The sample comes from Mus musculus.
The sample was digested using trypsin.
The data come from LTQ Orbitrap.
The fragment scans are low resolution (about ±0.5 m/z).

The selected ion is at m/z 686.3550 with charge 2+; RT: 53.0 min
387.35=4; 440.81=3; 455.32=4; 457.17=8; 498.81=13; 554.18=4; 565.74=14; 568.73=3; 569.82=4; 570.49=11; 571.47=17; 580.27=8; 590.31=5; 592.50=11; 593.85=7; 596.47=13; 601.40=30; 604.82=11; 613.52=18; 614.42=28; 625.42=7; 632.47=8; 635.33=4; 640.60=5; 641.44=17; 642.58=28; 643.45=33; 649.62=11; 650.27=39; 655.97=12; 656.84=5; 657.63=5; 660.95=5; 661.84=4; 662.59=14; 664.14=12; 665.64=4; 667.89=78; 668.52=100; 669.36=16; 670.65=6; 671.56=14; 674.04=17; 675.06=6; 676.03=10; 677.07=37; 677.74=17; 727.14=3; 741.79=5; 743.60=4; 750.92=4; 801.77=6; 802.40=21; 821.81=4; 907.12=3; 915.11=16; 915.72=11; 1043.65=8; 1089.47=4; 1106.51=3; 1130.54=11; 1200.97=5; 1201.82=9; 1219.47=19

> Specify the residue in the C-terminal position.
Lysine (K)

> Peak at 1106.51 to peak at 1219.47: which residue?
The gap comes to 112.96. The residue that fits is leucine or isoleucine (L/I), residue mass 113.08.

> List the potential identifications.
AVASQLDC[Carbamidomethyl]NFLK[Label:13C(6)] - 99%

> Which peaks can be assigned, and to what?
457.17 -> b5, 565.74 -> y9²⁺, 601.40 -> y10²⁺, 677.07 -> p-H2O²⁺, 802.40 -> y6, 1043.65 -> y8, 1089.47 -> b10-NH3, 1106.51 -> b10, 1130.54 -> y9, 1219.47 -> b11

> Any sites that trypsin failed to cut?
None were missed.

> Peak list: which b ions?
b5, b10 and b11.

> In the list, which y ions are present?
y6, y8, y9 and y10.